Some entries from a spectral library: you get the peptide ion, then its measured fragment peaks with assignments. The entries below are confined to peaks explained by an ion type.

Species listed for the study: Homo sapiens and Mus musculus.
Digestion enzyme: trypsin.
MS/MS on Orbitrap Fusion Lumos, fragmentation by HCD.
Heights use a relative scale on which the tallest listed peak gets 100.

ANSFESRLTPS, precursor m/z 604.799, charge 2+
169.061;9 (b2-NH3)
185.092;3 (y2-H2O)
186.087;19 (b2)
203.103;100 (y2)
207.113;4 (internal SF-CO)
235.108;2 (internal SF)
255.109;7 (b3-H2O)
256.093;4 (b3-NH3)
273.120;9 (b3)
304.151;7 (y3)
458.275;2 (internal SRLT)
573.335;3 (y5)
660.368;16 (y6)
771.400;5 (y7-H2O)
775.337;2 (b7-NH3)
789.409;30 (y7)
792.363;6 (b7)
877.450;3 (a8)
888.420;2 (b8-NH3)
905.446;8 (b8)
936.477;26 (y8)
978.500;21 (a9)
988.484;10 (b9-H2O)
989.470;9 (b9-NH3)
1005.499;4 (y9-H2O)
1006.494;77 (b9)
1023.509;43 (y9)
P(correct): 99%